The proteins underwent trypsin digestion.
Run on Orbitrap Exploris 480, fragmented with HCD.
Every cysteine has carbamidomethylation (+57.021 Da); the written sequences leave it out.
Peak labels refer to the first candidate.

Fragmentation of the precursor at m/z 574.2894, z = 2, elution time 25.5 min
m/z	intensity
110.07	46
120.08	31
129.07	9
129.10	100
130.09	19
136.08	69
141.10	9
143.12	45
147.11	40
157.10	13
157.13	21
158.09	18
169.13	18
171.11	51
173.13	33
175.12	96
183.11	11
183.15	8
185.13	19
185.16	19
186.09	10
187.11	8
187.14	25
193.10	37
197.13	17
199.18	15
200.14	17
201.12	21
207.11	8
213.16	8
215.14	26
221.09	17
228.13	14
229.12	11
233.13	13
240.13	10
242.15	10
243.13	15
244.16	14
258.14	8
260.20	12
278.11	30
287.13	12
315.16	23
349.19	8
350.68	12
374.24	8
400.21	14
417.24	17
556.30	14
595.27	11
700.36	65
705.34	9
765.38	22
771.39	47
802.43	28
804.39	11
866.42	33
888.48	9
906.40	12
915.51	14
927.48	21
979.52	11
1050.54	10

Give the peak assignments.
175.12: y1+ +R; 417.24: y3+ +LE; 700.36: y6+ +PAD; 350.68: y6++; 771.39: y7+ +A; 927.48: y9+ +GV; 221.09: b2+ +GY; 278.11: b3+ +G; 158.09: y1-NH3+; 287.13: y2-NH3+; 400.21: y3-NH3+; 193.10: a2+; 228.13: int. GVA; 240.13: int. APA; 136.08: immonium Y

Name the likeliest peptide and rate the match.
GYGVAPADLER (confidence 0.99)

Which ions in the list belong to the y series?
y1, y3, y6, y7 and y9.

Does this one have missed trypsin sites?
Missed cleavages: none.

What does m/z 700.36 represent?
m/z 700.36 is assigned as y6+, that is, the last 6 residues (PADLER), charge 1+.

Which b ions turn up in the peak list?
b2 and b3.